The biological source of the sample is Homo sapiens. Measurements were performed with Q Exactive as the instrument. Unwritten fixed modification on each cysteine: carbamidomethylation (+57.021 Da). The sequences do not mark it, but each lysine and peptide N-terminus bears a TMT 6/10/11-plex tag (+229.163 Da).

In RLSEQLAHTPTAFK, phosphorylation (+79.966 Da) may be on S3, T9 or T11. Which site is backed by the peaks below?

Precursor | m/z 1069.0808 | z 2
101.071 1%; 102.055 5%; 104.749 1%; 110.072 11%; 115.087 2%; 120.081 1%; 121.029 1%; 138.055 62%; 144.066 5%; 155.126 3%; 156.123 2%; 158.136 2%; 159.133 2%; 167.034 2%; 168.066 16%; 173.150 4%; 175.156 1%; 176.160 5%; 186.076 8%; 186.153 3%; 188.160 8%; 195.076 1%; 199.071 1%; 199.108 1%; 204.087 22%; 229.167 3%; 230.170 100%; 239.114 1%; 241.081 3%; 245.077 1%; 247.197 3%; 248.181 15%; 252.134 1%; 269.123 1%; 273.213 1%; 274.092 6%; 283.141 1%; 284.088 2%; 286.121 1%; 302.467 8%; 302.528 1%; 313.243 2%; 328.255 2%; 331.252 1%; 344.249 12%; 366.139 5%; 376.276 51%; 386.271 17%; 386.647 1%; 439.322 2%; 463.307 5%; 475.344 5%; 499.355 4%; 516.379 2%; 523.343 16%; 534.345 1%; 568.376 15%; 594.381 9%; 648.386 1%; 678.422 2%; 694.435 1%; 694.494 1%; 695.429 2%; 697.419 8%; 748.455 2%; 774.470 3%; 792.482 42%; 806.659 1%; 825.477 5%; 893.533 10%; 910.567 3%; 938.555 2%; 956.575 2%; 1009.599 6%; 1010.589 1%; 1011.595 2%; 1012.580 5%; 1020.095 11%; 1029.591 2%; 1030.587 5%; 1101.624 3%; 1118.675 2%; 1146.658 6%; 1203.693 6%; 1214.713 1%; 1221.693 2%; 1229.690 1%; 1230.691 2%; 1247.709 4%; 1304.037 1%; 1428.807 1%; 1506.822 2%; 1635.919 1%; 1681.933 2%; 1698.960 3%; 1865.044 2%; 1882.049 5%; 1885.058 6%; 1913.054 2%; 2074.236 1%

Answer: S3 (RLS(+79.97)EQLAHTPTAFK). There is a fit between y(6) at 893.533, y(7) at 1030.587 and y(8) at 1101.624 and S3, and none between y(6) at 893.533, y(7) at 1030.587 and y(8) at 1101.624 and T9. Localization to S3 is in line with y(5) at 792.482, y(6) at 893.533 and y(7) at 1030.587; localization to T11 is not.

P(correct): 0.99
Annotated peaks:
  101.071 immonium Q
  102.055 immonium E
  110.072 immonium H
  120.081 immonium F
  230.170 cleaved tag
  376.276 y(1)
  386.271 b(1)
  499.355 b(2)
  523.343 y(2)
  568.376 b(3)-H3PO4
  594.381 y(3)
  695.429 y(4)
  697.419 b(4)-H3PO4
  774.470 y(5)-H2O
  792.482 y(5)
  825.477 b(5)-H3PO4
  893.533 y(6)
  938.555 b(6)-H3PO4
  1009.599 b(7)-H3PO4
  1010.589 b(7)-H3PO4 iso1
  1012.580 y(7)-H2O
  1020.095 p-H3PO4++
  1030.587 y(7)
  1101.624 y(8)
  1146.658 b(8)-H3PO4
  1214.713 y(9)
  1247.709 b(9)-H3PO4